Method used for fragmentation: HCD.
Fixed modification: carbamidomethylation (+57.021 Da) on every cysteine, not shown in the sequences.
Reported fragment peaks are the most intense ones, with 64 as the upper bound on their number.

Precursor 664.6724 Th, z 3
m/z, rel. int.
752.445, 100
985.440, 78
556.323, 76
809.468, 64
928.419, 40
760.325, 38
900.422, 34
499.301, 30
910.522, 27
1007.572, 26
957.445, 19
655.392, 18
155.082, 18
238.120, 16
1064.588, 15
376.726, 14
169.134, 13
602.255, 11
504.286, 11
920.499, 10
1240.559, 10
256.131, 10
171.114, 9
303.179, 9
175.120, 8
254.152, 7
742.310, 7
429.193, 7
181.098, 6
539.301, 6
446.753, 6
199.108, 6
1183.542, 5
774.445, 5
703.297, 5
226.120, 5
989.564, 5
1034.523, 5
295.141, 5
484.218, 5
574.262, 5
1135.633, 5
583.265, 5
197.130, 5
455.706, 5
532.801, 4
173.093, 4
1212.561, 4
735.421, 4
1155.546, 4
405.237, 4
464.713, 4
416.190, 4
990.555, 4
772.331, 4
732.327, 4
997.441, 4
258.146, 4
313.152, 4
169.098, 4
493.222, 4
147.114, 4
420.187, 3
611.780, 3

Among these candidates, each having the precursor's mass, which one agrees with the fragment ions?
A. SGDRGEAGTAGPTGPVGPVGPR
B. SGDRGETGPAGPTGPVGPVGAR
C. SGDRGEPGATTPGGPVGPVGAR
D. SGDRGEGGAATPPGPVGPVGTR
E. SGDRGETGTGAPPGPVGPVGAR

B

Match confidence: confident
Explained peaks: 155.082 [int GP] | 169.098 [int PA] | 169.134 [int PV-CO] | 171.114 [int PT-CO] | 175.120 [y1] | 181.098 [int PT-H2O] | 197.130 [int PV] | 199.108 [int PT] | 226.120 [int GPA] | 238.120 [int TGP-H2O] | 254.152 [int GPV] | 256.131 [int TGP] | 303.179 [y3] | 313.152 [int GPTG] | 376.726 [y8++] | 405.237 [y9++] | 416.190 [b4] | 420.187 [b9-H2O++] | 429.193 [b9++] | 446.753 [y10-H2O++] | 455.706 [b10-H2O++] | 464.713 [b10++] | 484.218 [b11-H2O++] | 493.222 [b11++] | 499.301 [y5] | 504.286 [y11++] | 532.801 [y12++] | 539.301 [y6-NH3] | 556.323 [y6] | 574.262 [a6] | 583.265 [b13-H2O++] | 602.255 [b6] | 611.780 [b14-H2O++] | 655.392 [y7] | 703.297 [b7] | 732.327 [a8] | 735.421 [y8-NH3] | 742.310 [b8-H2O] | 752.445 [y8] | 760.325 [b8] | 809.468 [y9] | 900.422 [a10] | 910.522 [y10] | 928.419 [b10] | 957.445 [a11] | 985.440 [b11] | 989.564 [y11-H2O] | 1007.572 [y11] | 1064.588 [y12] | 1135.633 [y13] | 1155.546 [a13] | 1183.542 [b13] | 1212.561 [a14] | 1240.559 [b14]